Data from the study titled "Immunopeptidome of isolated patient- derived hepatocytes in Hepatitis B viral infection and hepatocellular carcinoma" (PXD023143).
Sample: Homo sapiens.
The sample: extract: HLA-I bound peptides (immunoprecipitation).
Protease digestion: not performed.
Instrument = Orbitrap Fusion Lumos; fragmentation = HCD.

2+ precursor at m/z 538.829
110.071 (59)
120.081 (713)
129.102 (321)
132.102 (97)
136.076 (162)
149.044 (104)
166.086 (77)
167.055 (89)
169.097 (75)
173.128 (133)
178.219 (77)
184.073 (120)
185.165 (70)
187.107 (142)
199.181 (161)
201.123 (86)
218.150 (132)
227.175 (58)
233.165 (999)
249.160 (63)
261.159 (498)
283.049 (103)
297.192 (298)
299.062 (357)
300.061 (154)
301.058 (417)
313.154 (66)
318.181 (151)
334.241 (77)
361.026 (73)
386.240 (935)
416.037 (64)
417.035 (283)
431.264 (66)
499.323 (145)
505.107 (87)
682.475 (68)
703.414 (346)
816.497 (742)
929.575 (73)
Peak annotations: imm. F at 120.081; internal-PA at 169.097; internal-LL-CO at 199.181; y2-NH3 at 201.123; y2 at 218.150; internal-LL at 227.175; a2 at 233.165; b2 at 261.159; internal-PAK at 297.192; internal-LGF at 318.181; y4 at 386.240; b4 at 431.264; y5 at 499.323; y7 at 703.414; y8 at 816.497; y9 at 929.575
Possible sequences: {"FLLGFIPAKA": 0.99}
Modified residues: none
Matched intensity: 63%
Cleavages seen: 7 of 9
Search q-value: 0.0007
Species: Homo sapiens
Neutral mass: 1075.643 Da